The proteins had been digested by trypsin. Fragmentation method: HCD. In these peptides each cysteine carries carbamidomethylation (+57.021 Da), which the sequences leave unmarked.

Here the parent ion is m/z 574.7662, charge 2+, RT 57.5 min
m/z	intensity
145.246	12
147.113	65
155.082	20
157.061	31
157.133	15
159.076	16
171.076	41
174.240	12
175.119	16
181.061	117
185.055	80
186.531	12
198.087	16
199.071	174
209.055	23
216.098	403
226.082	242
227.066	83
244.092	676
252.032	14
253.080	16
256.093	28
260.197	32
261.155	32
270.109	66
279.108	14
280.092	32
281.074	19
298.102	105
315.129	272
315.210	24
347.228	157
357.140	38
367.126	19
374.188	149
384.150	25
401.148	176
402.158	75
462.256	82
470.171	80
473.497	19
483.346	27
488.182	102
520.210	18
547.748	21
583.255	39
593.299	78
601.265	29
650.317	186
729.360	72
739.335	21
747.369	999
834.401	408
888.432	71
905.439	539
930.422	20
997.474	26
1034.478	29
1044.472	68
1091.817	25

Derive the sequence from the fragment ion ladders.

A neutral mass of 1147.518 Da follows from the precursor at m/z 574.7662 with charge 2+.

Stepping through the y ions from the C-terminus, beginning from water plus a proton (19.018):
y1 147.113: +128.095 = K
y2 260.197: +113.084 = L/I
y3 347.228: +87.031 = S
y4 462.256: +115.028 = D
y5 593.299: +131.043 = M
y6 650.317: +57.018 = G
y7 747.369: +97.052 = P
y8 834.401: +87.032 = S
y9 905.439: +71.038 = A
y10 1034.478: +129.039 = E
Taking the last y ion from MH+ leaves 114.05 = N

b ions: N-terminus first, starting mass one proton (1.007):
b2 244.092: +243.085 = a gap consistent with D + Q, or E + N, or G + W
b3 315.129: +71.037 = A
b4 402.158: +87.029 = S

The match is NEASPGMDSLK (calculated mass 1147.518 Da). The steps do not tell L from I, so the letters chosen there are not shown by the ladders.

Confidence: near certain
Peak assignments:
747.369	y7+
244.092	b2+
905.439	y9+
834.401	y8+
216.098	a2+
315.129	b3+
226.082	b2-H2O+
650.317	y6+
401.148	internal-PGMD
347.228	y3+
374.188	y7++
298.102	b3-NH3+
488.182	internal-PGMDS
227.066	b2-NH3+
462.256	y4+
593.299	y5+
402.158	b4+
729.360	y7-H2O+
147.113	y1+
260.197	y2+
601.265	internal-PGMDSL
1034.478	y10+
384.150	b4-H2O+
155.082	internal-PG
159.076	internal-AS